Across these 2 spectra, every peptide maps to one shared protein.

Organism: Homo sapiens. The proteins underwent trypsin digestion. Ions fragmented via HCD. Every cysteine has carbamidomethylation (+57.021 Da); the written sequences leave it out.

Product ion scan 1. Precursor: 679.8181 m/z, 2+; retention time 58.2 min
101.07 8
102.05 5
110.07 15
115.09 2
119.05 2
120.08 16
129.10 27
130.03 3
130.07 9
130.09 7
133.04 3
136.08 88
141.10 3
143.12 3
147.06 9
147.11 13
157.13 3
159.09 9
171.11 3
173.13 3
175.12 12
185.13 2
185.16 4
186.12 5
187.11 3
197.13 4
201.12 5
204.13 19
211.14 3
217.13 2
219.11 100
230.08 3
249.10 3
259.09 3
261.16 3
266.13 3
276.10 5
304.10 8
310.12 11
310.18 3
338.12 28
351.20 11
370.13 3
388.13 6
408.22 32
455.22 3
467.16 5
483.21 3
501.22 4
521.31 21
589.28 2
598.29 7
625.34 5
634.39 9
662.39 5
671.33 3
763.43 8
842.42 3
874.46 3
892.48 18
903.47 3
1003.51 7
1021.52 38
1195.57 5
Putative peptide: [+43.0058]-YMEEEILGFGK [near certain, 99%]
Identified fragments: immonium E 102.05; immonium F 120.08; y1-H2O 129.10; y1-NH3 130.09; immonium Y 136.08; int(LG-CO) 143.12; y1 147.11; int(LG) 171.11; y2-H2O 186.12; y2-NH3 187.11; y2 204.13; int(EE) 259.09; y5++ 261.16; a2 310.12; b2 338.12; y3 351.20; int(EEE-H2O) 370.13; int(EEE) 388.13; y4 408.22; b3 467.16; int(EEEI) 501.22; y5 521.31; y6 634.39; y7 763.43; y8-H2O 874.46; y8 892.48; y9-H2O 1003.51; y9 1021.52

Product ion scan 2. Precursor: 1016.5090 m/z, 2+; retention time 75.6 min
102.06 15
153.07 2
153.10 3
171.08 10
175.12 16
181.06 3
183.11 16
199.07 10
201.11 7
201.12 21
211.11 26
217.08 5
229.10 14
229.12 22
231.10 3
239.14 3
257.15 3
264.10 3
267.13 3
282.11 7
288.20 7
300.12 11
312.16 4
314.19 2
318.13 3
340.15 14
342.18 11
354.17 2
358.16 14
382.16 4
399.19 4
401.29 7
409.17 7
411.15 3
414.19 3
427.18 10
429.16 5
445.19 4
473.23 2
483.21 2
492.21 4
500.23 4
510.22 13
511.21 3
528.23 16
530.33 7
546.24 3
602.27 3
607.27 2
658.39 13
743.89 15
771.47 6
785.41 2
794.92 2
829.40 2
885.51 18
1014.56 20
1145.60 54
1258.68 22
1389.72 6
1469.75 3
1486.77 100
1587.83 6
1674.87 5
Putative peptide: EVESTPMIMENIQELIR [near certain, 99%]
Identified fragments: a1 102.06; y1 175.12; int(ES-H2O) 199.07; int(PM-CO) 201.11; a2 201.12; b2-H2O 211.11; int(ES) 217.08; int(PM) 229.10; b2 229.12; y2 288.20; int(EST-H2O) 300.12; int(EST) 318.13; b3-H2O 340.15; int(PMI) 342.18; b3 358.16; y3 401.29; b4-H2O 427.18; b4 445.19; b5-H2O 528.23; y4 530.33; b5 546.24; int(PMIME) 602.27; y5 658.39; y12++ 743.89; y6 771.47; y13-H2O++ 785.41; y7 885.51; y8 1014.56; y9 1145.60; y10 1258.68; y11 1389.72; y12-NH3 1469.75; y12 1486.77; y13 1587.83; y14 1674.87

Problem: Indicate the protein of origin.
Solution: Acrosin-binding protein (ACRBP, Q8NEB7).

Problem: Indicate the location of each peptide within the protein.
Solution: EVESTPMIMENIQELIR (274-290), YMEEEILGFGK (348-358).

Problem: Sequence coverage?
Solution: Coverage by residue: 28 of 543 (5%).